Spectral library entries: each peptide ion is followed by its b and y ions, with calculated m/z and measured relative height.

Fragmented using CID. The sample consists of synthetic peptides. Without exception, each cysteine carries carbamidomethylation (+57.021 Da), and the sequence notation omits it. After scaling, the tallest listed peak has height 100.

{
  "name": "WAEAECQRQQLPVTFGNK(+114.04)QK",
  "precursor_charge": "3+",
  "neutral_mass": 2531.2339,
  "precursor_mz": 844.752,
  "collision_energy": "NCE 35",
  "peaks": [[258.124, 2, "b2"], [387.166, 4, "b3"], [418.225, 1, "y6++"], [458.203, 2, "b4"], [468.749, 3, "y7++"], [516.222, 2, "b8++"], [517.309, 3, "y3"], [518.283, 1, "y8++"], [566.809, 43, "y9++"], [580.251, 4, "b9++"], [587.246, 2, "b5"], [623.351, 9, "y10++"], [631.352, 5, "y4"], [644.280, 24, "b10++"], [687.380, 22, "y11++"], [688.374, 22, "y5"], [700.822, 75, "b11++"], [747.277, 3, "b6"], [749.349, 7, "b12++"], [751.410, 4, "y12++"], [798.883, 12, "b13++"], [829.460, 9, "y13++"], [835.442, 22, "y6"], [875.335, 3, "b7"], [893.490, 5, "y14++"], [922.941, 2, "b15++"], [936.490, 29, "y7"], [951.452, 3, "b16++"], [973.505, 11, "y15++"], [1008.473, 1, "b17++"], [1031.436, 4, "b8"], [1035.558, 6, "y8"], [1038.026, 13, "y16++"], [1073.545, 27, "y17++"], [1129.542, 10, "b18++"], [1132.611, 100, "y9"], [1138.066, 33, "y18++"], [1159.495, 2, "b9"], [1173.585, 8, "y19++"], [1193.572, 7, "b19++"], [1245.695, 7, "y10"], [1287.553, 5, "b10"], [1400.638, 23, "b11"]]
}

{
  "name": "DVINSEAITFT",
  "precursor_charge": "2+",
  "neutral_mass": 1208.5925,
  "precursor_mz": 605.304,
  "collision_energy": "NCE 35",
  "peaks": [[215.103, 13, "b2"], [267.134, 15, "y2"], [328.187, 11, "b3"], [368.182, 38, "y3"], [442.230, 6, "b4"], [481.266, 17, "y4"], [529.262, 15, "b5"], [552.303, 23, "y5"], [658.304, 21, "b6"], [681.345, 19, "y6"], [729.341, 42, "b7"], [768.377, 6, "y7"], [842.425, 100, "b8"], [882.420, 13, "y8"], [943.473, 32, "b9"], [995.504, 23, "y9"], [1090.542, 21, "b10"]]
}

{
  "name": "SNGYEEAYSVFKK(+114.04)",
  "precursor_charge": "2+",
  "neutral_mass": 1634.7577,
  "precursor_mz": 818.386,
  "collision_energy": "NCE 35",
  "peaks": [[259.104, 3, "b3"], [261.156, 20, "y1"], [389.251, 29, "y2"], [422.167, 7, "b4"], [443.245, 2, "y6++"], [478.764, 2, "y7++"], [536.319, 70, "y3"], [551.210, 6, "b5"], [607.806, 2, "y9++"], [635.388, 37, "y4"], [680.252, 8, "b6"], [688.312, 4, "b12++"], [689.338, 10, "y10++"], [717.849, 37, "y11++"], [722.420, 100, "y5"], [751.289, 14, "b7"], [774.870, 6, "y12++"], [885.483, 81, "y6"], [914.353, 17, "b8"], [956.520, 53, "y7"], [1001.385, 5, "b9"], [1085.563, 43, "y8"], [1100.453, 9, "b10"], [1214.605, 32, "y9"], [1247.521, 9, "b11"], [1375.616, 10, "b12"], [1377.668, 5, "y10"], [1434.690, 4, "y11"]]
}

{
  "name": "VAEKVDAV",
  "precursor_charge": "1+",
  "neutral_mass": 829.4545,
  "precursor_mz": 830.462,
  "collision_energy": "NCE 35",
  "peaks": [[300.155, 4, "b3"], [428.250, 18, "b4"], [527.319, 47, "b5"], [531.314, 10, "y5"], [642.346, 51, "b6"], [660.356, 12, "y6"], [713.383, 100, "b7"], [731.393, 6, "y7"]]
}

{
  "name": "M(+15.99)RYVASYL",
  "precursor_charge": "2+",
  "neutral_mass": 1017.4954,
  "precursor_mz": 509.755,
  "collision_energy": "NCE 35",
  "peaks": [[295.165, 34, "y2"], [304.144, 2, "b2"], [362.676, 2, "b6++"], [382.197, 13, "y3"], [444.208, 100, "b7++"], [453.234, 13, "y4"], [467.207, 3, "b3"], [552.303, 2, "y5"], [566.276, 17, "b4"], [637.313, 29, "b5"], [715.366, 2, "y6"], [724.345, 50, "b6"], [887.408, 46, "b7"]]
}

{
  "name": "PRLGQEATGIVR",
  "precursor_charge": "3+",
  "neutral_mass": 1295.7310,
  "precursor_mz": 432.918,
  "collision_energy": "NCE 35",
  "peaks": [[254.161, 2, "b2"], [273.174, 4, "y5++"], [274.187, 3, "y2"], [276.666, 3, "b5++"], [341.188, 9, "b6++"], [367.245, 1, "b3"], [376.706, 26, "b7++"], [387.271, 2, "y3"], [424.267, 2, "b4"], [427.230, 100, "b8++"], [444.293, 16, "y4"], [455.741, 2, "b9++"], [512.283, 2, "b10++"], [545.341, 18, "y5"], [552.325, 2, "b5"], [616.378, 4, "y6"], [681.368, 3, "b6"], [752.405, 2, "b7"]]
}

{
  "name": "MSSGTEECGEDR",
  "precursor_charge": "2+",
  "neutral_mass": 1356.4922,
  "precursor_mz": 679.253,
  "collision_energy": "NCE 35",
  "peaks": [[219.080, 5, "b2"], [290.146, 14, "y2"], [306.112, 3, "b3"], [363.133, 1, "b4"], [419.188, 4, "y3"], [464.181, 5, "b5"], [476.210, 29, "y4"], [498.190, 5, "y8++"], [526.701, 3, "y9++"], [570.217, 100, "y10++"], [593.224, 8, "b6"], [613.733, 37, "y11++"], [636.241, 53, "y5"], [722.266, 8, "b7"], [765.283, 59, "y6"], [882.297, 8, "b8"], [894.326, 54, "y7"], [939.318, 1, "b9"], [995.373, 20, "y8"], [1052.395, 32, "y9"], [1068.361, 9, "b10"], [1139.427, 36, "y10"], [1183.388, 7, "b11"], [1226.459, 14, "y11"]]
}

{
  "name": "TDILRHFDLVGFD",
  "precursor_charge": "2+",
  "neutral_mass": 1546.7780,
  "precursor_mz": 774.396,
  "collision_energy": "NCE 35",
  "peaks": [[281.113, 3, "y2"], [330.166, 4, "b3"], [338.135, 2, "y3"], [368.709, 1, "b6++"], [437.203, 5, "y4"], [442.243, 2, "b7++"], [443.250, 2, "b4"], [475.224, 4, "y8++"], [499.756, 28, "b8++"], [550.287, 7, "y5"], [553.275, 2, "y9++"], [556.298, 55, "b9++"], [599.351, 13, "b5"], [605.833, 55, "b10++"], [609.817, 8, "y10++"], [634.343, 56, "b11++"], [665.314, 5, "y6"], [666.359, 15, "y11++"], [707.878, 100, "b12++"], [723.872, 5, "y12++"], [736.410, 20, "b6"], [812.383, 3, "y7"], [883.478, 15, "b7"], [949.441, 9, "y8"], [998.505, 14, "b8"], [1105.542, 5, "y9"], [1111.589, 15, "b9"], [1210.658, 14, "b10"], [1218.627, 3, "y10"], [1267.679, 4, "b11"]]
}